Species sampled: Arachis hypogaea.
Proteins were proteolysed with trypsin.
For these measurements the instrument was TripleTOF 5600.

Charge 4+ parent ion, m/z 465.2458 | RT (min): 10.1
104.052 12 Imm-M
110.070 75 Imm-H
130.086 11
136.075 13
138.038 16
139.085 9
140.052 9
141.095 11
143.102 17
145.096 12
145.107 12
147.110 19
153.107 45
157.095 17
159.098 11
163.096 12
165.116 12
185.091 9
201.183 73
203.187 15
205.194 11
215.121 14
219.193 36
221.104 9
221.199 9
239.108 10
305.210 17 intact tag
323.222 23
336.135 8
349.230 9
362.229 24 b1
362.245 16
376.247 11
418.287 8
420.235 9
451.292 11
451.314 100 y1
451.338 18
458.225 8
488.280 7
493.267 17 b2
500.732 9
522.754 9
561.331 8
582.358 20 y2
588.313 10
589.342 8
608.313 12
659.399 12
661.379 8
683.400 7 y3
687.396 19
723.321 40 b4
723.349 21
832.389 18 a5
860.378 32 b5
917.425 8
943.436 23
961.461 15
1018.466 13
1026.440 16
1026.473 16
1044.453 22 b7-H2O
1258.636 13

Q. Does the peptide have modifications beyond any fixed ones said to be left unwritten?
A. Yes: an iTRAQ 8-plex tag on the N-terminus, deamidation on N3 and an iTRAQ 8-plex tag on K11.

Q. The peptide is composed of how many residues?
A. A total of 11 residues.

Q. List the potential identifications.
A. (itraq8)-GMN(deam)DHTTITMK(itraq8), 95%

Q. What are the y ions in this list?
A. y1, y2 and y3.

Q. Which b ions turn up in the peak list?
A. b1, b2, b4 and b5.

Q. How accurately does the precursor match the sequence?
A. theoretical_mz=465.2469; error=-2.4 ppm.

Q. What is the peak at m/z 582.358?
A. The peak at m/z 582.358 is assigned to y2, which represents the last 2 residues (MK), charge 1+.